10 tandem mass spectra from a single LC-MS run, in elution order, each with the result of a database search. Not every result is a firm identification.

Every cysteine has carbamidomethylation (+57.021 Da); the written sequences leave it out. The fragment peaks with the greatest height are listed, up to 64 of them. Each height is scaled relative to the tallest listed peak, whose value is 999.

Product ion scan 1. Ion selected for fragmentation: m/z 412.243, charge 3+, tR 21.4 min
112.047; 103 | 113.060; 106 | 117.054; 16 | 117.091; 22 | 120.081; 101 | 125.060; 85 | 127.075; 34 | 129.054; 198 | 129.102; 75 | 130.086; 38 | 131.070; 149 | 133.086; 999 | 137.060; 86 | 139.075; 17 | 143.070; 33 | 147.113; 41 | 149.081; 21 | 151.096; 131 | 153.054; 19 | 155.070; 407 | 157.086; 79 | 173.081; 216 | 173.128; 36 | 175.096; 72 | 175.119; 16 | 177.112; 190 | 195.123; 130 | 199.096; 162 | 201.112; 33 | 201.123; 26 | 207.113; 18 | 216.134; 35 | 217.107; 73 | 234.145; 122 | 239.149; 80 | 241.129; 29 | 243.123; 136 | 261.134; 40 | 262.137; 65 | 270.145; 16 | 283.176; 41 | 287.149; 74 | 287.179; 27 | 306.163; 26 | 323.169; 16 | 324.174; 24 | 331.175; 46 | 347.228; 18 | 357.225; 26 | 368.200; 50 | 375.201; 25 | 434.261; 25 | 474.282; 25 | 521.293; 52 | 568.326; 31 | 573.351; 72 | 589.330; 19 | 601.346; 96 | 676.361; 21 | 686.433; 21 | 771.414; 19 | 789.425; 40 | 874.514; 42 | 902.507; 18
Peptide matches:
  VTRPFLSSISK, probability 0.90
Modifications: none
Theoretical neutral mass: 1233.7081 Da
Protein match: 26S proteasome non-ATPase regulatory subunit 11 (Rpn6, Q7KLV9)
Peak annotations: 120.081 immonium F; 129.102 y1-H2O; 130.086 y1-NH3; 147.113 y1; 173.128 a2; 201.123 b2; 216.134 y2-H2O; 234.145 y2; 347.228 y3; 357.225 b3; 434.261 y4; 521.293 y5; 568.326 y10++; 573.351 a5; 601.346 b5

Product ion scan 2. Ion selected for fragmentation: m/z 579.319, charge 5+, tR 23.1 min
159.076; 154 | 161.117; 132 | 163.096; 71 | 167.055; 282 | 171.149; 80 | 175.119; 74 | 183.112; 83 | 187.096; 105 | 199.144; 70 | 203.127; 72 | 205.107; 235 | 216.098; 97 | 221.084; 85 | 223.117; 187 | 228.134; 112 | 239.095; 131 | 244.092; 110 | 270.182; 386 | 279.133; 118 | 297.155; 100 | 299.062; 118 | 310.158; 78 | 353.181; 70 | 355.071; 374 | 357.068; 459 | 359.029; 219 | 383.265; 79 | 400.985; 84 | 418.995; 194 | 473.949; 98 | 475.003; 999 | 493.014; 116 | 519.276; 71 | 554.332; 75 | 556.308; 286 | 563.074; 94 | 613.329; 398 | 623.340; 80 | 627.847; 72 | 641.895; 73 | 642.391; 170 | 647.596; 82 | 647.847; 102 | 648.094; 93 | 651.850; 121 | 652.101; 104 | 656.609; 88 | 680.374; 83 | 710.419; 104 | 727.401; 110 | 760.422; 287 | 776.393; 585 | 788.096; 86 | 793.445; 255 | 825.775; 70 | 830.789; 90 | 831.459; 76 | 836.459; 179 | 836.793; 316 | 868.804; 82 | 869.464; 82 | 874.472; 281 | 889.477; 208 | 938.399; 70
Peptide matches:
  SAINEVVTRECTIHLAKRVHNIGFK, probability 0.90
Modifications: only the fixed ones
Theoretical neutral mass: 2891.5552 Da
Protein match: Large ribosomal subunit protein eL31 (RpL31, Q9V597)
Peak annotations: 159.076 b2; 473.949 y12+++; 641.895 y11++; 710.419 y12++; 727.401 y18+++; 760.422 y19+++; 793.445 y20+++; 836.459 y21+++; 836.793 y21+++ isotope; 874.472 y22+++

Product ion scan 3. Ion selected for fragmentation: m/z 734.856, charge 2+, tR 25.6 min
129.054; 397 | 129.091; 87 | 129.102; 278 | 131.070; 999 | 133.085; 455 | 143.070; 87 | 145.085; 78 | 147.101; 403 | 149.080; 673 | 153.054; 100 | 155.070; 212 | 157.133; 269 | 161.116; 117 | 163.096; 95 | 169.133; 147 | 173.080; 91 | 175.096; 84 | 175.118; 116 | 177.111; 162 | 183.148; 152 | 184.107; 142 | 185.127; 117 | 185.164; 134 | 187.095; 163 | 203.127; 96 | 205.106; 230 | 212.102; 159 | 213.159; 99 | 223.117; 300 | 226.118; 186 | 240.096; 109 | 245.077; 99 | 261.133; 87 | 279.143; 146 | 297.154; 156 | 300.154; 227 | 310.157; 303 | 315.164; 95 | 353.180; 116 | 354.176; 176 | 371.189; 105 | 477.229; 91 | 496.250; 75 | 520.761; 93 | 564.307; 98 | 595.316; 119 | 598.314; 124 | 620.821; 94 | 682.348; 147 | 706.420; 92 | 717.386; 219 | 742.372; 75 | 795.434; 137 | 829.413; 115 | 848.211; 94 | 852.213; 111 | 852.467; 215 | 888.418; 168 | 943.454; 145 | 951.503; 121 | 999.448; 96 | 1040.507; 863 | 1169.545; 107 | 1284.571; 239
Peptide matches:
  AIDEPNFSVSYAR, probability 0.99
Modifications: none
Theoretical neutral mass: 1467.6994 Da
Protein match: Eukaryotic translation initiation factor 4G1, isoform B (eIF4G1, A8DZ29)
Peak annotations: 157.133 a2; 175.118 y1; 185.127 b2; 300.154 b3; 496.250 y4; 520.761 y9++; 595.316 y5; 682.348 y6; 829.413 y7; 943.454 y8; 1040.507 y9; 1169.545 y10; 1284.571 y11

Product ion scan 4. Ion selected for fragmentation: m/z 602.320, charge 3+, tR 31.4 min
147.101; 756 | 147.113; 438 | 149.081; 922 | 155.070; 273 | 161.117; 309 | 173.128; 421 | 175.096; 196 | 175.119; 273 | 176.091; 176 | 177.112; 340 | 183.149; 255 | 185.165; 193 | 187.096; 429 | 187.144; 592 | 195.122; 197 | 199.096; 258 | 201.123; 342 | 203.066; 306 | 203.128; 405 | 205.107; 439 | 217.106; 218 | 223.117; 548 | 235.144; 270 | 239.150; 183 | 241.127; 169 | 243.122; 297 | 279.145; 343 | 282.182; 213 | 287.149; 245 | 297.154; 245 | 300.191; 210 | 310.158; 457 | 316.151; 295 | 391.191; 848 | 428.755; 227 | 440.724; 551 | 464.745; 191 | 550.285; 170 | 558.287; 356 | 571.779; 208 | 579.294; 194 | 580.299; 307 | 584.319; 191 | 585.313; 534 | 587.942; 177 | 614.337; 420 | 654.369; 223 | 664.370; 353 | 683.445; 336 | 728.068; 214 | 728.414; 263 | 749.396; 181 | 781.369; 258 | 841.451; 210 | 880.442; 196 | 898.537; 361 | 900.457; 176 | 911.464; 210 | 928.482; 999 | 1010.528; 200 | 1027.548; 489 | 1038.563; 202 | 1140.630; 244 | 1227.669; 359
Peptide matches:
  SDIYVSLVSSTHQVAAK, probability 0.99
Modifications: none
Theoretical neutral mass: 1803.9367 Da
Protein match: Rab GDP dissociation inhibitor (Gdi, Q24349)
Peak annotations: 147.113 y1; 201.123 y2-NH3; 203.066 b2; 282.182 int. VSL-H2O; 300.191 int. VSL; 316.151 b3; 464.745 y9++; 614.337 y12++; 841.451 y8; 911.464 y9-NH3; 928.482 y9; 1010.528 y10-NH3; 1027.548 y10; 1140.630 y11; 1227.669 y12

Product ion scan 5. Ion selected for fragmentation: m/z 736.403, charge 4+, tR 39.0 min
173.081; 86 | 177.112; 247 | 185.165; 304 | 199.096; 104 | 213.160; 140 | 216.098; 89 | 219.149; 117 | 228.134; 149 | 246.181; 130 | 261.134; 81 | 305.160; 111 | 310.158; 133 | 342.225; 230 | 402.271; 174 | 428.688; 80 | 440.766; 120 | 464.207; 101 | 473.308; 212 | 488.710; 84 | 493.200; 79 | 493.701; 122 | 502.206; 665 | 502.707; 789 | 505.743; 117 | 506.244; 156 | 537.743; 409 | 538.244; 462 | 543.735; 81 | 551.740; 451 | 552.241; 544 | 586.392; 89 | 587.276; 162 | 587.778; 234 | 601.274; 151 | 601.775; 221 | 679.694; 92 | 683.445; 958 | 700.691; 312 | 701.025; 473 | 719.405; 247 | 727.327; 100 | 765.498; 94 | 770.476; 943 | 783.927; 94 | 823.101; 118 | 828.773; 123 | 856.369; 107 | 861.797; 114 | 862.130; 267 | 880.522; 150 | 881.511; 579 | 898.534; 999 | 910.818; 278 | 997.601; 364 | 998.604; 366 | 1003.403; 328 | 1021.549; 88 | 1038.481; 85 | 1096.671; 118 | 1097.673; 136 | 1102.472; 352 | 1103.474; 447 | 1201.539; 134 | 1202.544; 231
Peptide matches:
  LVFVQDAKAEKFSLTSTLYRQQLEK, probability 0.60
Peak annotations: 185.165 a2; 213.160 b2; 783.927 y13++; 828.773 y21+++; 861.797 y22+++; 862.130 y22+++ isotope; 910.818 y23+++; 1021.549 y17++

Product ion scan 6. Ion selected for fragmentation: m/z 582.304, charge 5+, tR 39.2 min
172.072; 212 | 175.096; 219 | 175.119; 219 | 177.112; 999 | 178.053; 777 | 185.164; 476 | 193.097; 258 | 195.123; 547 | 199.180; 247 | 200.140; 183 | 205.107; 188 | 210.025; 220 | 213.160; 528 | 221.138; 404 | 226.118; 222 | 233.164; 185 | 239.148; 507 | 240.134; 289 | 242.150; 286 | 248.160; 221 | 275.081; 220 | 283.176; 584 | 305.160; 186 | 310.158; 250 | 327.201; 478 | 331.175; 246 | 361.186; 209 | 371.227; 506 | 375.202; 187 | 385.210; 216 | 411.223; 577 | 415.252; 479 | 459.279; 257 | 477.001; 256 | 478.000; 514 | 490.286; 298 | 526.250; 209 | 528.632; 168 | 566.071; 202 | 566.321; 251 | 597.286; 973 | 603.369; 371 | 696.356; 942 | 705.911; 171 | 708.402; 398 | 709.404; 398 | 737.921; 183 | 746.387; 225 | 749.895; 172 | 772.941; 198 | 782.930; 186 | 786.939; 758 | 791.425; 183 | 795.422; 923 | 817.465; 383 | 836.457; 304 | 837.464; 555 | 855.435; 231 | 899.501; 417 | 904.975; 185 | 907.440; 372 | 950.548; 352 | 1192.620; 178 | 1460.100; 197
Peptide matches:
  GGGGCLLQEKVVASCAKHFIVVADYTK, probability 0.90
Modifications: only the fixed ones
Theoretical neutral mass: 2906.4783 Da
Peak annotations: 172.072 b3; 248.160 y2; 275.081 int. GGC; 385.210 int. VVAD; 411.223 y3; 526.250 y4; 597.286 y5; 696.356 y6; 795.422 y7; 855.435 y15++; 904.975 y16++

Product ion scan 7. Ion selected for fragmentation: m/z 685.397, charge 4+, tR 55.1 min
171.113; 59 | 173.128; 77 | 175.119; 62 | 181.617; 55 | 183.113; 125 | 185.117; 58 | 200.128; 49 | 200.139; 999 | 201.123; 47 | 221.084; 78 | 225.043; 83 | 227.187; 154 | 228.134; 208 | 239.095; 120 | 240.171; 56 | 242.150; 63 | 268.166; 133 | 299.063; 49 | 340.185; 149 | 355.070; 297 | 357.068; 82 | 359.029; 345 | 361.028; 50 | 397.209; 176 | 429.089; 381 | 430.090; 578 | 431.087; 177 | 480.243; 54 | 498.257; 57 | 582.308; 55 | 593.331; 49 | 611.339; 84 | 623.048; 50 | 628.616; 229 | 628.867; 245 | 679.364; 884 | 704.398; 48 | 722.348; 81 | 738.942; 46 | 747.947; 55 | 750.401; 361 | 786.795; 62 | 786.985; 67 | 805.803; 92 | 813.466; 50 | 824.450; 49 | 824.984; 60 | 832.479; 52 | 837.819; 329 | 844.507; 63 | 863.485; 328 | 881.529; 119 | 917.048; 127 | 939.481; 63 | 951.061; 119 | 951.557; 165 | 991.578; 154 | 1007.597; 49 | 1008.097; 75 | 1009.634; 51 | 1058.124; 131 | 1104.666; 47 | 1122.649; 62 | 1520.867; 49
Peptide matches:
  NIPGIETINVDKLNLLKLAPGGHVGR, probability 0.99
Modifications: none
Theoretical neutral mass: 2737.5603 Da
Protein match: Large ribosomal subunit protein uL4 (RpL4, P09180)
Peak annotations: 171.113 int. GI; 175.119 y1; 200.139 a2; 228.134 b2; 268.166 int. IPG; 340.185 y7++; 397.209 int. PGIE; 498.257 int. PGIET; 582.308 y6; 611.339 int. PGIETI; 628.616 y24++++; 628.867 y24++++ isotope; 679.364 y7; 704.398 b13++; 750.401 y8; 786.985 y15++; 837.819 y24+++; 844.507 y16++; 863.485 y9; 951.061 y18++; 951.557 y18++ isotope; 991.578 y10; 1007.597 y19++; 1008.097 y19++ isotope; 1058.124 y20++; 1104.666 y11; 1122.649 y21++

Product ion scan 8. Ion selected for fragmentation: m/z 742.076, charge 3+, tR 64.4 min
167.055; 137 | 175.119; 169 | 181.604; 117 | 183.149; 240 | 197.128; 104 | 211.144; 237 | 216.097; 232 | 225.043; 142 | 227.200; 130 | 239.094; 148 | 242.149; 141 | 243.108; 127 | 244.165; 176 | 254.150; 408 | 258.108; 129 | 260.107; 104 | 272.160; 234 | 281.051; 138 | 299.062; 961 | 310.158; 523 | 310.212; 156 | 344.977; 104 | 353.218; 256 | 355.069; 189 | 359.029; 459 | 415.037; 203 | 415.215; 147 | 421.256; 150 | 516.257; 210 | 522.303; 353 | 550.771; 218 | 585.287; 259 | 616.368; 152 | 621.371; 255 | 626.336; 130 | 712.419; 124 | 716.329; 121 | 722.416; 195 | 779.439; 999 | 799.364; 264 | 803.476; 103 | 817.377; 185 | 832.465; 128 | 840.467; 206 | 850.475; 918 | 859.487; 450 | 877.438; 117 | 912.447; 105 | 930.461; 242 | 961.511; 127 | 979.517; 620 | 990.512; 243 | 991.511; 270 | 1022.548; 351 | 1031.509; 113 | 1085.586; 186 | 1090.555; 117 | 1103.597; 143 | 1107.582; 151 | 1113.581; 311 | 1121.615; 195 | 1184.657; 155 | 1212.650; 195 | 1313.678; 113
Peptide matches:
  LDKELIDYIVYGSVIQEVK, probability 0.90
Modifications: none
Theoretical neutral mass: 2223.2039 Da
Protein match: acetyl-CoA C-acyltransferase (Mtpbeta, O77466)
Peak annotations: 616.368 y5; 712.419 b6; 859.487 y8; 990.512 b8; 991.511 b8 isotope; 1022.548 y9; 1085.586 b9-H2O; 1103.597 b9; 1121.615 y10; 1184.657 b10-H2O

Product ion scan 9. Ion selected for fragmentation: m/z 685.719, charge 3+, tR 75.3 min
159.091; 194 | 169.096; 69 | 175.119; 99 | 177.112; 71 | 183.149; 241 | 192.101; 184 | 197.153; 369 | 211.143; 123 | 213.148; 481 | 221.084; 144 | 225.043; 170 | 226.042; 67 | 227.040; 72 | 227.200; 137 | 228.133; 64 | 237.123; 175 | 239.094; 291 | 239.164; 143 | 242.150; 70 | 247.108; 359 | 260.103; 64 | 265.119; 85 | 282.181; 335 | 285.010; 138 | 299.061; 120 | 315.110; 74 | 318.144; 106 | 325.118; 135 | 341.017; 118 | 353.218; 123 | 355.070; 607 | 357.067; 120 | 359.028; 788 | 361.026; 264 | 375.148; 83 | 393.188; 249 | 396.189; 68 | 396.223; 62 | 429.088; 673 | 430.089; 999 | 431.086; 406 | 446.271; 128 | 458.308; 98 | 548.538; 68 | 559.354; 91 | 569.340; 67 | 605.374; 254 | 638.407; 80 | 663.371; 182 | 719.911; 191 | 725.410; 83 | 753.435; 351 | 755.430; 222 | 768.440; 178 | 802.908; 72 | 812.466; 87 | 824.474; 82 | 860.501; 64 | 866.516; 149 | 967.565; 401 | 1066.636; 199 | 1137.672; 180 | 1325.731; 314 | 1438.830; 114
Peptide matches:
  YTAPLAIGMAVTLGHLGTIR, probability 0.99
Modifications: none
Theoretical neutral mass: 2054.1347 Da
Protein match: MIP17260p (Prip, D3DMU9)
Peak annotations: 175.119 y1; 237.123 a2; 242.150 int. AIG; 247.108 b2-H2O; 260.103 int. GMA; 265.119 b2; 282.181 int. APL; 318.144 b3-H2O; 353.218 int. APLA; 446.271 y4; 559.354 y5; 569.340 y11++; 663.371 y13++; 719.911 y14++; 753.435 y7; 755.430 y15++; 860.501 y17++; 866.516 y8; 967.565 y9; 1066.636 y10; 1137.672 y11; 1325.731 y13; 1438.830 y14

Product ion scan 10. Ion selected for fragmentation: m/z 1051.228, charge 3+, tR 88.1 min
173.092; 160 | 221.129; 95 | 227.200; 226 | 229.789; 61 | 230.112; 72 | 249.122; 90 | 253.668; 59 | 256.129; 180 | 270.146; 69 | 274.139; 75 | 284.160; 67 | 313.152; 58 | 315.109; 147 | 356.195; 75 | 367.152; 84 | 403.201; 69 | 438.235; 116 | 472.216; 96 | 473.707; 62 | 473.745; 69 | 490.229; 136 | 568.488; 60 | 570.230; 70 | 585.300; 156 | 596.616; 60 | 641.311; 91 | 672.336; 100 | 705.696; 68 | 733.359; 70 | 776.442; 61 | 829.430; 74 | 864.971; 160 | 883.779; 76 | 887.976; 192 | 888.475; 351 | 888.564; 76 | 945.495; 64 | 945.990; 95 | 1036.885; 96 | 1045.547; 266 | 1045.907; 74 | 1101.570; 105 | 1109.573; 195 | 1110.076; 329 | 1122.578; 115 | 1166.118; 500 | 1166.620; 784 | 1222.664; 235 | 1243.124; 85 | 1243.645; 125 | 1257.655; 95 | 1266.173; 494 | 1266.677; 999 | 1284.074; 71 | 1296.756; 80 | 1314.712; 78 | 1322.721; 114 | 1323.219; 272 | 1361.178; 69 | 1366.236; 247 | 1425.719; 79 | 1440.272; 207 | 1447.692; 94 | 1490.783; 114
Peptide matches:
  TATFSISILQSLDTTLRETQVLCLSPTR, probability 0.90
Modifications: only the fixed ones
Theoretical neutral mass: 3150.6595 Da
Protein match: Eukaryotic initiation factor 4A-III (CG7483, Q9VHS8)
Peak annotations: 173.092 b2; 256.129 b3-H2O; 274.139 b3; 356.195 y3-NH3; 403.201 b4-H2O; 490.229 b5-H2O; 733.359 y6; 829.430 y7-NH3; 887.976 y15++; 888.475 y15++ isotope; 945.495 y16++; 945.990 y16++ isotope; 1045.547 y18++; 1109.573 y19++; 1110.076 y19++ isotope; 1166.118 y20++; 1166.620 y20++ isotope; 1222.664 y21++; 1257.655 y22-NH3++; 1266.173 y22++; 1266.677 y22++ isotope; 1322.721 y23++; 1323.219 y23++ isotope; 1366.236 y24++

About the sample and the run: The sample material stems from Drosophila melanogaster. The sample: material: ovary; extract: streptavidin-enriched biotinylated peptides. The proteins underwent trypsin digestion. Tandem mass spectra were obtained on Orbitrap Eclipse by means of HCD fragmentation.